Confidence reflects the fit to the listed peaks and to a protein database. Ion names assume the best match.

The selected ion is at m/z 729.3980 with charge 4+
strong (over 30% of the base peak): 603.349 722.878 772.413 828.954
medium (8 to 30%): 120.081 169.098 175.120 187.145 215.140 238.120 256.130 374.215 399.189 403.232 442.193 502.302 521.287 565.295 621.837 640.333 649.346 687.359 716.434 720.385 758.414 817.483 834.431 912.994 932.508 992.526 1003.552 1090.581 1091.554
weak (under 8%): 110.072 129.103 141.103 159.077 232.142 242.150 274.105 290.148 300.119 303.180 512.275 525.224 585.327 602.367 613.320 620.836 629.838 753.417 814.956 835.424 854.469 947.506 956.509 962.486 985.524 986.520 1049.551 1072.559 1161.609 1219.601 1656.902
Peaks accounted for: 110.07 (immonium H), 120.08 (immonium F), 141.10 (internal PA-CO), 159.08 (internal AS), 169.10 (internal PA), 175.12 (y1+), 187.15 (internal TI-CO), 215.14 (internal TI), 238.12 (internal PAS-H2O), 256.13 (internal PAS), 274.11 (internal SAD), 290.15 (y2+), 403.23 (y3+), 442.19 (internal PASAD), 502.30 (y4+), 565.30 (b9++), 585.33 (b15+++), 603.35 (y5+), 613.32 (b10-NH3++), 620.84 (y12-H2O++), 621.84 (b10++), 629.84 (y12++), 687.36 (b11++), 716.43 (y6+), 722.88 (b12++), 772.41 (b13++), 817.48 (y7+), 828.95 (b14++), 912.99 (b16++), 932.51 (y8+), 947.51 (b17-H2O++), 956.51 (b17++), 986.52 (y9-NH3+), 992.53 (b8+), 1003.55 (y9+), 1049.55 (b19++), 1072.56 (y10-H2O+), 1090.58 (y10+), 1091.55 (b20-NH3++), 1161.61 (y11+), 1656.90 (b14+)
Possible peptides:
1. LYRPFSVEHLMAVLPASADTITVLDR 0.99
Mass error: +7.1 ppm; Bond coverage: 18 of 25; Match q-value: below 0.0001; Organism: Nitratidesulfovibrio vulgaris; Order not fixed by the main ion series: L1-E8

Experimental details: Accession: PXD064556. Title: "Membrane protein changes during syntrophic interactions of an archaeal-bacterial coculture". Species listed for the study: Nitratidesulfovibrio vulgaris str. Hildenborough and Methanococcus maripaludis S2. Sample conditions: material: whole cells; medium: CCMA medium, anaerobic, 37 °C; time: stationary phase. Proteins were proteolysed with trypsin. The spectra come from Orbitrap Exploris 480, and fragmentation was by HCD.